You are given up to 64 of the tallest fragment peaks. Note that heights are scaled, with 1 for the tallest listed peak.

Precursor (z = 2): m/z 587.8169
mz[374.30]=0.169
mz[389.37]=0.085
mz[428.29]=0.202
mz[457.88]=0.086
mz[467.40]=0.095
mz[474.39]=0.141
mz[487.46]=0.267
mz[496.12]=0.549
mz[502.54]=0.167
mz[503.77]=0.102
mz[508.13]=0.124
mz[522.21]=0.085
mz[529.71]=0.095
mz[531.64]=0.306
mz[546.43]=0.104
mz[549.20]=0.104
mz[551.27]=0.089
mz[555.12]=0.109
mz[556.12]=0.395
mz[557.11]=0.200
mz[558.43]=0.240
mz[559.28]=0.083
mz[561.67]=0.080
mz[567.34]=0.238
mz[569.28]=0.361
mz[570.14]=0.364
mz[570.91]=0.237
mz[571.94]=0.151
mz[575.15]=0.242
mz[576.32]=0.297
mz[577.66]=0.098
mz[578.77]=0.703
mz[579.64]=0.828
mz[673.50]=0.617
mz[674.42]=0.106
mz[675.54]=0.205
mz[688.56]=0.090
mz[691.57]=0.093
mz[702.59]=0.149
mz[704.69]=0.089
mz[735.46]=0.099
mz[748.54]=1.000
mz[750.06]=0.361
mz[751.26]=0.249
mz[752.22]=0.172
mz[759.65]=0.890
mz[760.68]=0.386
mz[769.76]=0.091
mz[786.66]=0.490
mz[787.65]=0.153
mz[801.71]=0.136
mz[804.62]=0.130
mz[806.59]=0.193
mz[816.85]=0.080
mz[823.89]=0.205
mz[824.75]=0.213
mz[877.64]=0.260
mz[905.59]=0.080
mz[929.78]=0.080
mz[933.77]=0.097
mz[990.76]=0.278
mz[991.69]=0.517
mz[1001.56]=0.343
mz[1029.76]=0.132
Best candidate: IAGM[Oxidation]IDALQAR (near certain)
PTMs: oxidation on M4; Intensity explained: 28%
Peaks accounted for: [(578.77, "prec-H2O++"), (673.50, "y6"), (496.12, "y9++"), (786.66, "y7"), (531.64, "y10++"), (990.76, "y9"), (487.46, "y4"), (558.43, "y5"), (374.30, "y3"), (787.65, "y7 iso1"), (674.42, "y6 iso1"), (467.40, "y8++"), (688.56, "b7"), (389.37, "b4"), (559.28, "y5 iso1")]

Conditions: Sample source (organism): Selaginella moellendorffii. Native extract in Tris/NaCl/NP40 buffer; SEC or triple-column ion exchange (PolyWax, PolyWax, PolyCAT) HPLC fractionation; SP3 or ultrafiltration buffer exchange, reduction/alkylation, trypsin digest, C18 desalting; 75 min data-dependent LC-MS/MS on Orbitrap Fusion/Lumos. Conditions of this sample: run type: fraction series; material: green tissue; extract: native protein extract, size exclusion chromatography; fraction: SEC fraction 03. Peptides were generated by digestion with trypsin. Analysis was carried out on Orbitrap Fusion Lumos. Fragment m/z values are accurate only to about 0.5.